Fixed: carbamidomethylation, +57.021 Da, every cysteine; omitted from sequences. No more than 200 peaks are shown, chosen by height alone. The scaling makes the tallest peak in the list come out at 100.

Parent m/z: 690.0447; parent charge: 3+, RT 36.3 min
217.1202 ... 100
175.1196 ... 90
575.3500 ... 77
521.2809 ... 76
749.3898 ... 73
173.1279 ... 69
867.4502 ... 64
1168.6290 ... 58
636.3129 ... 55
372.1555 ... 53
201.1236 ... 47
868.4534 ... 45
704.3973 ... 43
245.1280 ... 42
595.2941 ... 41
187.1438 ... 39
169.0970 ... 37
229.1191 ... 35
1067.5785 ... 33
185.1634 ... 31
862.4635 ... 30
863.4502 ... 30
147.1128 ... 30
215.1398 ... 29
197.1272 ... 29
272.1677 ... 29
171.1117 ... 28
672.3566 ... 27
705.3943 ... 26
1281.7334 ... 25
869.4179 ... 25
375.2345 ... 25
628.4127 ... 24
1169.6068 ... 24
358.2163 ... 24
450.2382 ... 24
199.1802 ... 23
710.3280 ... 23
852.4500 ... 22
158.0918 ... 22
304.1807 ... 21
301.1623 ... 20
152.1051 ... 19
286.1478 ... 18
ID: LTSELDKLTSLYESLSLR
Conf.: high, 90%
Modifications: none
Molecular formula: C91H154N22O32
Calculated monoisotopic mass: 2067.1100 Da
Precursor error: +1.1 ppm
Matched intensity: 35%
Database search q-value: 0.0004
Species: Mus musculus
Assigned peaks: 158.09 [y(1)-NH3]; 175.12 [y(1)]; 187.14 [a(2)]; 197.13 [b(2)-H2O]; 215.14 [b(2)]; 358.22 [y(3)-NH3]; 375.23 [y(3)]; 575.35 [y(5)]; 704.40 [y(6)]; 705.39 [y(6) M+1]; 867.45 [y(7)]; 868.45 [y(7) M+1]; 1067.58 [y(9)]; 1168.63 [y(10)]

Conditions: Source organism: Mus musculus. The sample: strain: C57BL/6J; material: retina; extract: global proteome (no glycan enrichment). The proteins underwent trypsin digestion. The mass spectrometer used for acquisition was LTQ Orbitrap Velos.